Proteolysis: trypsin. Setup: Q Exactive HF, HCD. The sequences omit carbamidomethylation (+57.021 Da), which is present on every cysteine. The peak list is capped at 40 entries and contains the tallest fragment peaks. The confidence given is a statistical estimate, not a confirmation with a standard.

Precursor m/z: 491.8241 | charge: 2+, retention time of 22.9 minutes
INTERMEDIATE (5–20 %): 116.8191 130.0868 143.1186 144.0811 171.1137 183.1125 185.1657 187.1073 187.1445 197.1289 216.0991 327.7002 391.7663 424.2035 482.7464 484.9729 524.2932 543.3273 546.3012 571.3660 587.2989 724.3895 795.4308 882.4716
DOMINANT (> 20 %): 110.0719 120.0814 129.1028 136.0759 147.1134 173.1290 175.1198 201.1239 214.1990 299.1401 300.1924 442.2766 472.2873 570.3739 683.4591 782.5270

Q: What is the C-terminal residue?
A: R (arginine).

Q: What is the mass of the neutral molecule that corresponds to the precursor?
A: Subtract 1.00728 from the m/z and multiply the result by 2: 981.634 Da.

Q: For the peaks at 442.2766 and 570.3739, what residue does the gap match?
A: The residue matching the gap of 128.0973 is lysine (K), residue mass 128.0950.

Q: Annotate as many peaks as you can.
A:
y1 +R 175.1198
y4 +PGL 442.2766
y5 +K 570.3739
y6 +I 683.4591
y7 +V 782.5270
y7²⁺ 391.7663
b2 +SL 201.1239
b3 +V 300.1924
b2-H2O 183.1125
a2 173.1290

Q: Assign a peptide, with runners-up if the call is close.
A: SLVIKPGLR (firm, 99%)

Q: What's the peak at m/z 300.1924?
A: Ion: b3. m/z: 300.1924. Corresponds to the first 3 residues (SLV), charge 1+.

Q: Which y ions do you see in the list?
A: y1, y4, y5, y6 and y7.